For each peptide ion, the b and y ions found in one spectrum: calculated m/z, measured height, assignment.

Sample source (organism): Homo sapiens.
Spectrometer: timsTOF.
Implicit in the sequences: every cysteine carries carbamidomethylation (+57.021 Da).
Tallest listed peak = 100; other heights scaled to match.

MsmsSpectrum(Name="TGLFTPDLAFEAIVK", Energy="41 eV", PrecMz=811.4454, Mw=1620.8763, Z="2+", data={272.160: (75.6, "b3+"), 359.265: (78.9, "y3+"), 419.229: (27.6, "b4+"), 430.302: (18.7, "y4+"), 520.277: (100.0, "b5+"), 559.345: (77.2, "y5+"), 706.413: (58.5, "y6+"), 777.451: (43.9, "y7+"), 845.440: (19.5, "b8+"), 890.535: (46.3, "y8+"), 916.477: (20.3, "b9+"), 1005.562: (65.9, "y9+"), 1102.614: (61.0, "y10+"), 1203.662: (47.1, "y11+"), 1350.730: (61.0, "y12+")})

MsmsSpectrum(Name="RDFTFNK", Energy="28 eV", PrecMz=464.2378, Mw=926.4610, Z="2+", data={261.156: (27.9, "y2+"), 272.135: (52.7, "b2+"), 408.224: (32.2, "y3+"), 419.204: (13.6, "b3+"), 520.251: (100.0, "b4+"), 667.320: (69.4, "b5+"), 781.363: (41.9, "b6+")})

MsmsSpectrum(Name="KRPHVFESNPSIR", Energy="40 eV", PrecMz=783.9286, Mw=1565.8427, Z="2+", data={472.288: (74.8, "y4+"), 673.363: (41.1, "y6+"), 802.405: (19.6, "y7+"), 949.474: (100.0, "y8+"), 1095.569: (68.2, "b9+"), 1185.601: (23.4, "y10+"), 1282.654: (11.2, "y11+")})

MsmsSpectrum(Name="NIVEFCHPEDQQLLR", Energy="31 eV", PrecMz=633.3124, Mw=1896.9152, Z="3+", data={327.203: (34.6, "b3+"), 401.287: (50.3, "y3+"), 456.245: (76.7, "b4+"), 499.767: (43.4, "y8++"), 529.346: (63.5, "y4+"), 568.296: (100.0, "y9++"), 648.312: (65.4, "y10++"), 657.404: (34.0, "y5+"), 721.846: (61.0, "y11++"), 772.431: (34.6, "y6+"), 786.367: (62.3, "y12++"), 835.901: (80.5, "y13++"), 892.443: (34.6, "y14++"), 901.474: (34.0, "y7+"), 998.527: (59.1, "y8+"), 1135.585: (38.4, "y9+")})

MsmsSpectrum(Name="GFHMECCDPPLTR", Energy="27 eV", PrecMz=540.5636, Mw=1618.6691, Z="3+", data={342.156: (25.1, "b3+"), 381.639: (100.0, "b6++"), 473.197: (28.6, "b4+"), 486.303: (37.2, "y4+"), 519.167: (39.0, "b8++"), 583.356: (47.2, "y5+"), 602.239: (46.3, "b5+"), 698.383: (42.0, "y6+"), 762.270: (19.9, "b6+"), 922.300: (33.8, "b7+"), 1037.327: (35.9, "b8+")})

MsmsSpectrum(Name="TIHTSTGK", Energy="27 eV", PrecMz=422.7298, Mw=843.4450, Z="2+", data={305.182: (78.4, "y3+"), 352.198: (76.9, "b3+"), 392.214: (67.2, "y4+"), 493.262: (32.1, "y5+"), 540.278: (51.5, "b5+"), 630.321: (100.0, "y6+")})

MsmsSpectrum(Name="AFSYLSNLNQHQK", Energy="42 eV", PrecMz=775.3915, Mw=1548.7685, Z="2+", data={306.145: (100.0, "b3+"), 412.230: (100.0, "y3+"), 654.332: (66.1, "y5+"), 767.416: (88.1, "y6+"), 881.459: (93.2, "y7+"), 968.491: (76.3, "y8+"), 1081.575: (89.8, "y9+")})